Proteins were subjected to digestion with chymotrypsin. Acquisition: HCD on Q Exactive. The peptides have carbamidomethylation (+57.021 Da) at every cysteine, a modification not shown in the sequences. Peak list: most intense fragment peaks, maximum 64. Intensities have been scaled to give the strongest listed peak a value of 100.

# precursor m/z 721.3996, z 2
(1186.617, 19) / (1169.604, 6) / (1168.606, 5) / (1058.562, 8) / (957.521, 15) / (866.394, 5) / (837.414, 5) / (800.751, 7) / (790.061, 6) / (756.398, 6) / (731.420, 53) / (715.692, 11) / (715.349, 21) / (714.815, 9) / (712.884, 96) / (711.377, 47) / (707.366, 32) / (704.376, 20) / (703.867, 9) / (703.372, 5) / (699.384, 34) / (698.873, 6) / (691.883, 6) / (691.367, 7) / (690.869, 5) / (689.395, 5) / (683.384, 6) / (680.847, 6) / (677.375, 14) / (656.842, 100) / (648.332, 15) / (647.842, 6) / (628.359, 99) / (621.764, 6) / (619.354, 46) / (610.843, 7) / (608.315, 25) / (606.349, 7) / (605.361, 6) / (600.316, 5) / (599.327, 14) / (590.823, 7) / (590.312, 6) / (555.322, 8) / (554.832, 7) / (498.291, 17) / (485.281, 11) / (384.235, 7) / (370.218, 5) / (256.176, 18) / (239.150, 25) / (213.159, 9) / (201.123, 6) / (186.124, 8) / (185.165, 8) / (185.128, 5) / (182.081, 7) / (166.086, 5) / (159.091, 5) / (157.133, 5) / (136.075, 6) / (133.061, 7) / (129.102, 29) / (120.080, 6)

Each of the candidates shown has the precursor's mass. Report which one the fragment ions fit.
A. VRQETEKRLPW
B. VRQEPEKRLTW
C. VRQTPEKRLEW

Candidate C: VRQTPEKRLEW. Matched b and y ion counts: 5 for A, 5 for B and 11 for C.

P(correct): 99%
Assignments: [(712.884, "precursor-17^2"), (731.420, "y5"), (711.377, "b6"), (619.354, "b10^2"), (239.150, "b2-17"), (1186.617, "y9"), (256.176, "b2"), (498.291, "b8^2"), (957.521, "y7"), (485.281, "b4"), (1058.562, "y8"), (610.843, "b10-17^2"), (384.235, "b3"), (554.832, "b9^2"), (1169.604, "y9-18 isotope"), (683.384, "a6"), (159.091, "W immonium"), (1168.606, "y9-18")]